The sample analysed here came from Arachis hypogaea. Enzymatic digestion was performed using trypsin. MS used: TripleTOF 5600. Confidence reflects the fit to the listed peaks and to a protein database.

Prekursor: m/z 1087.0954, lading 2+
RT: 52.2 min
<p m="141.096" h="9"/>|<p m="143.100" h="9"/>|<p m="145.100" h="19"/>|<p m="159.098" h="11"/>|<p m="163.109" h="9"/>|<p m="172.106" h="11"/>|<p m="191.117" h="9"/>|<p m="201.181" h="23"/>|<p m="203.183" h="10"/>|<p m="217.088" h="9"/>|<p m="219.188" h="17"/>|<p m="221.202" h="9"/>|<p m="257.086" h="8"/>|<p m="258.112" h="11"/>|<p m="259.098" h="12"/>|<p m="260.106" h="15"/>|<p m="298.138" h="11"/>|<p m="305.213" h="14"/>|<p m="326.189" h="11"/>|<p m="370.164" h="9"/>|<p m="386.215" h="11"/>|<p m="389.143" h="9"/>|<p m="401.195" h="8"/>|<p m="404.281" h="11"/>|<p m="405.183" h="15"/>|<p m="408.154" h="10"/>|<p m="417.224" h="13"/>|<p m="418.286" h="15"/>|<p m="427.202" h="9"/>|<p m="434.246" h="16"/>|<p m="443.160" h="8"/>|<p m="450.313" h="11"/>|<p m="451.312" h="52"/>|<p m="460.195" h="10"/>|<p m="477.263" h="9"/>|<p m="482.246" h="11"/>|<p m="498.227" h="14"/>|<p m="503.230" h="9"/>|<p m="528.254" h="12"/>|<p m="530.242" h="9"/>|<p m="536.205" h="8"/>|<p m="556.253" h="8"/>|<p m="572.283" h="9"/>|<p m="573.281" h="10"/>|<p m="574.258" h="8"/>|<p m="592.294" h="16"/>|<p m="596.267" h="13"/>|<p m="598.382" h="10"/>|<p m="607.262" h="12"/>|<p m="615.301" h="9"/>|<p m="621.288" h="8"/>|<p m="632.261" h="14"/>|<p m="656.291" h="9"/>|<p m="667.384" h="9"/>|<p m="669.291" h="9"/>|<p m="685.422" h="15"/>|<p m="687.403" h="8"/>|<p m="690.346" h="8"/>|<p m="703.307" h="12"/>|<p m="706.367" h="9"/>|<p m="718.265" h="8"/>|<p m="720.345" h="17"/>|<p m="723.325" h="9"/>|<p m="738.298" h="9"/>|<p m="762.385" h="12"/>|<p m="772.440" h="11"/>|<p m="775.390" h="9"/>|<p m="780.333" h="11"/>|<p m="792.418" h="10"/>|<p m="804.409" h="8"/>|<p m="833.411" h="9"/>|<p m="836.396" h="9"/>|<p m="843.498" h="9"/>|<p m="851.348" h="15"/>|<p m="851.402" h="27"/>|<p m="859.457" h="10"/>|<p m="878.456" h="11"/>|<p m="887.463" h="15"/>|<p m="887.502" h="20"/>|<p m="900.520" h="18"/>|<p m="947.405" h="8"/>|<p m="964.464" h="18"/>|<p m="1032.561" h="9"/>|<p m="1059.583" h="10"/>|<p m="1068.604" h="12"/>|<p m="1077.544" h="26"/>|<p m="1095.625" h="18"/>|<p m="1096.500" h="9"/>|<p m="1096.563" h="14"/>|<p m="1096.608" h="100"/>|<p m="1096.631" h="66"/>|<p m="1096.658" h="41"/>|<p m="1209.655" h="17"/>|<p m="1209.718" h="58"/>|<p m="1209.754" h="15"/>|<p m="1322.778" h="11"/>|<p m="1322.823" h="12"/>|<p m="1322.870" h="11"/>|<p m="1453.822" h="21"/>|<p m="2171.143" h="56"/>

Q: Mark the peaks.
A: 451.312 = y1+, 598.382 = y2+, 685.422 = y3+, 772.440 = y4+, 843.498 = y5+, 900.520 = y6+, 1096.631 = y8+, 1209.718 = y9+, 1322.778 = y10+, 1453.822 = y11+, 573.281 = b5+, 720.345 = b6+, 964.464 = b8+, 1077.544 = b9+, 427.202 = b4-NH3+, 556.253 = b5-NH3+, 703.307 = b6-NH3+, 305.213 = intact tag

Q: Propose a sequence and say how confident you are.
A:
- LAMQEFMILPVGASSFK(+304.21) [99%]

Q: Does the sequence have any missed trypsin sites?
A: None.

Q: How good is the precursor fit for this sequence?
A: m/z calculated: 1087.0888. Resulting error: +6.1 ppm.

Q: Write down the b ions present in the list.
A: b5, b6, b8 and b9.